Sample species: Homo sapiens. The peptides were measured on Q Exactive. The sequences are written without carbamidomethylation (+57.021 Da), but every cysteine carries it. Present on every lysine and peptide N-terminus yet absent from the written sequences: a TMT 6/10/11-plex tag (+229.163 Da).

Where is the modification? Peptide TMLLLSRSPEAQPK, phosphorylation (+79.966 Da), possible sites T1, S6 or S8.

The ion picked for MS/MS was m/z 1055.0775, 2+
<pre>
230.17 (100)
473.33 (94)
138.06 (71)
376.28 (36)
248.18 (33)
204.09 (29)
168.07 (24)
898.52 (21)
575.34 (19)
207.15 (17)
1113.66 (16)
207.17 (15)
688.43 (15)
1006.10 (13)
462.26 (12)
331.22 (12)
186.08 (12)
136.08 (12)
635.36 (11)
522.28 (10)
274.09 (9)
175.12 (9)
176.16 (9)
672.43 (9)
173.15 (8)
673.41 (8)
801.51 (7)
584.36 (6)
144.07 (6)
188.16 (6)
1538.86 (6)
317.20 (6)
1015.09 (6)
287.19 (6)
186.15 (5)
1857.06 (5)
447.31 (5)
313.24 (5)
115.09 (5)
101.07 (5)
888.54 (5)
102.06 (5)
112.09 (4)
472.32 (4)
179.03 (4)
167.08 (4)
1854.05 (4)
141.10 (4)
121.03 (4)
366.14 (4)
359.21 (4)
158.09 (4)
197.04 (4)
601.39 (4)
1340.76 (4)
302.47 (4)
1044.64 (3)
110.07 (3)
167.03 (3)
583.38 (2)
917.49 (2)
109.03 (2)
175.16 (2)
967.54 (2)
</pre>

Take b6 at 888.54 and b7 at 1044.64: this evidence fits S8 and not S6. The site that agrees with b2 at 462.26, b3 at 575.34 and b4 at 688.43 is S8 and not T1. The modification is located at S8, i.e. TMLLLSRS[Phospho]PEAQPK.

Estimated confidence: confident, 99%
Peak annotations:
376.28	y1
473.33	y2
601.39	y3
672.43	y4
898.52	y6
331.22	b1
462.26	b2
575.34	b3
688.43	b4
801.51	b5
888.54	b6
1044.64	b7
583.38	y3-H2O
584.36	y3-NH3
967.54	y7-H3PO4
1113.66	b8-H3PO4
1538.86	b12-H3PO4
1006.10	precursor-H3PO4(2+)
101.07	Imm-Q
102.06	Imm-E
112.09	Imm-R-NH3
230.17	cleaved tag